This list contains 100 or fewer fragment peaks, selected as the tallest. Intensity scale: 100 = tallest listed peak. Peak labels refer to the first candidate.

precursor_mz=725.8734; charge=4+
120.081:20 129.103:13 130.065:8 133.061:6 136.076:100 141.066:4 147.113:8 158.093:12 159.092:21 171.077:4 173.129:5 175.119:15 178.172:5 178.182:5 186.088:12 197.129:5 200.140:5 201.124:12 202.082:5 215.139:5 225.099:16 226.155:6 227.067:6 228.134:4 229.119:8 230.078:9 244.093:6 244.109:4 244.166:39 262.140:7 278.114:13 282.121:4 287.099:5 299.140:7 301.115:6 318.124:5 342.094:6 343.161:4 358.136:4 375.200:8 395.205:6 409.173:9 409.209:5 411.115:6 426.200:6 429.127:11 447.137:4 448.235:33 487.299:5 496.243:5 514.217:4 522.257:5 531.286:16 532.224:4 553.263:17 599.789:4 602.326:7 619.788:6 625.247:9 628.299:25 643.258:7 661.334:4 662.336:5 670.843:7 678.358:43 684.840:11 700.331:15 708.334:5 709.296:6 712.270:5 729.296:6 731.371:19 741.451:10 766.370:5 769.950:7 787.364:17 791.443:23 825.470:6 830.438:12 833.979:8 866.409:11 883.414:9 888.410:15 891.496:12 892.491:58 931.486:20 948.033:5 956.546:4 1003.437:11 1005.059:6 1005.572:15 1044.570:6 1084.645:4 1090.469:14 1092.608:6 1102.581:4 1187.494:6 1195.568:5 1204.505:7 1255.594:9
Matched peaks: y1 147.113; y2 244.166; y7 741.451; y9 956.546; y10 1084.645; y15^2 769.950; y16^2 833.979; y17^2 891.496; y18^2 948.033; y19^2 1005.059; b2 186.088; b3 301.115; b4 358.136; b7 729.296; y1-H2O 129.103; y2-H2O 226.155; y8-NH3 825.470; b7-NH3 712.270; a2 158.093; internal ADG 244.093; internal NLD 343.161; Y immonium 136.076; W immonium 159.092
Suggested sequence: NADGQGWYNLDQGLNGIKNTPITSVPK
Probability correct: 0.99
Mods: none; Formula: C127H198N36O42; Error: +6.2 ppm; Intensity explained: 28%; Bond coverage: 14 of 26; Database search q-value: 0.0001
Likely also present: SHGLKPMAFNDGIYYNSDTSFGSFDK (4+), giving b2 225.099; y2 262.140; b3 282.121; b4 395.205; y3 409.209; y4 496.243; y5 553.263; y6 700.331; y7 787.364; y8 888.410; y9 1003.437; y10 1090.469; b12 1255.594

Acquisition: The peptides come from proteins digested with trypsin. Note that the data were acquired on Orbitrap Fusion Lumos with HCD fragmentation.